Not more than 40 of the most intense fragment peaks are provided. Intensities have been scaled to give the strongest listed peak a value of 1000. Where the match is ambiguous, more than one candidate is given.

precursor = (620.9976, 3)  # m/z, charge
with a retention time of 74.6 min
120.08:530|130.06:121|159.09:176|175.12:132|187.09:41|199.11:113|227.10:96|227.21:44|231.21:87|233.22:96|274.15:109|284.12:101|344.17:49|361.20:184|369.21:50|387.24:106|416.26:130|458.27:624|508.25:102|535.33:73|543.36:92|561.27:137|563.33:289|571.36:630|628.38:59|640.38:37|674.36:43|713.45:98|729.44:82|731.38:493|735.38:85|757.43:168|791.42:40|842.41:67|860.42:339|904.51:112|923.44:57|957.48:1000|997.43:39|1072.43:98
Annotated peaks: 175.12 -> y1 | 361.20 -> y2 | 561.27 -> y4 | 674.36 -> y5 | 731.38 -> y6 | 860.42 -> y7 | 957.48 -> y8 | 274.15 -> b1 | 387.24 -> b2 | 458.27 -> b3 | 571.36 -> b4 | 757.43 -> b5 | 904.51 -> b6 | 344.17 -> y2-NH3 | 842.41 -> y7-H2O | 543.36 -> a4 | 729.44 -> a5 | 199.11 -> int(PE-CO) | 227.10 -> int(PE) | 284.12 -> int(PEG) | 120.08 -> imm(F) | 159.09 -> imm(W)
Interpretation: (+144.10)-EIALWFPEGIAEWR
Probability correct: 99%
Modified residues: an iTRAQ 4-plex tag on the N-terminus
Formula: C87[13C]3H129N20[15N]O22
Mass error: +0.9 ppm
Intensity explained: 78%
Backbone bonds with an ion: 12 of 13
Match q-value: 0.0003
Observed mass: 1859.971 Da
Probably mixed in: (+144.10)-GTLFPMC(+45.99)GMNLAFDR (3+), giving 416.26 -> b3 | 508.25 -> y4 | 563.33 -> b4 | 735.38 -> y6 | 791.42 -> b6 | 923.44 -> y8 | 1072.43 -> y9

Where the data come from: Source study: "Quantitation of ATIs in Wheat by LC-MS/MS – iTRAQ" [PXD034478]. The study covers Triticum aestivum and Triticum turgidum subsp. durum. Sample details: material: wholemeal flour (grain); extract: total extractable protein (50% 1-propanol, Tris-HCl, DTT), tryptic peptides; itraq mix: control cultivar (114, 116) and ATI-silenced line (115, 117). The digesting enzyme was trypsin. Which instrument? Q Exactive HF.